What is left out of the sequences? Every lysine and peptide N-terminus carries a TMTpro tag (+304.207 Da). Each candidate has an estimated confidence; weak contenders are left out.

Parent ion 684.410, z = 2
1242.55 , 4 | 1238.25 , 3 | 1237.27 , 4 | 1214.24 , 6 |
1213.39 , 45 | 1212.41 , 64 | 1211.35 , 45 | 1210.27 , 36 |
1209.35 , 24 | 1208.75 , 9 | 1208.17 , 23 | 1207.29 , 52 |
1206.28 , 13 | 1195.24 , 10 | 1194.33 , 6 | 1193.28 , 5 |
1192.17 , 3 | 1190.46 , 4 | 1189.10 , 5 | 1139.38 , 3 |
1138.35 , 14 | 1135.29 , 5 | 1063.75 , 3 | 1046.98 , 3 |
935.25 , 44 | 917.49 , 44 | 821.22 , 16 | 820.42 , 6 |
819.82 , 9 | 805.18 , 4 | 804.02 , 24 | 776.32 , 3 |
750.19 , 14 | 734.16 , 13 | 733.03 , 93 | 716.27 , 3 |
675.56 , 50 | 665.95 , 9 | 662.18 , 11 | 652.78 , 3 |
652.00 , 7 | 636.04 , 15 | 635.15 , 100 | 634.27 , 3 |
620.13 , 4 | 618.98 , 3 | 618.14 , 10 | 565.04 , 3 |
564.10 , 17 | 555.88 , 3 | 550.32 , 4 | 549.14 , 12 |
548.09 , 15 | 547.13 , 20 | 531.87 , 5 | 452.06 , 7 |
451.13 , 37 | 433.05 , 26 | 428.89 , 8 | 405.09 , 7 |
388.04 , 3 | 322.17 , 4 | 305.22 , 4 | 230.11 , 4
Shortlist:
1) QNADALK (almost certain)
Chemical formula: C47[13C]14H104N12[15N]4O18 | Calculated mass: 1366.8066 Da | Backbone bonds with an ion: 6 of 6 | Observed mass: 1366.805 Da | Stretches of unproven order: none
Assignments:
* 405.09 = a1
* 433.05 = b1
* 451.13 = y1
* 452.06 = y1 M+1
* 547.13 = b2 or y2-17
* 564.10 = y2
* 565.04 = y2 M+1
* 618.14 = b3
* 618.98 = b3 M+1
* 635.15 = y3
* 636.04 = y3 M+1
* 675.56 = prec-18(2+)
* 733.03 = b4
* 734.16 = b4 M+1
* 750.19 = y4
* 804.02 = b5
* 805.18 = b5 M+1
* 821.22 = y5
* 935.25 = y6

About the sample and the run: The biological source of the sample is Bacillus phage SPO1. The peptides result from digestion with trypsin. MS/MS on Orbitrap Eclipse, fragmentation by CID. Fragment m/z values are accurate only to about 0.5.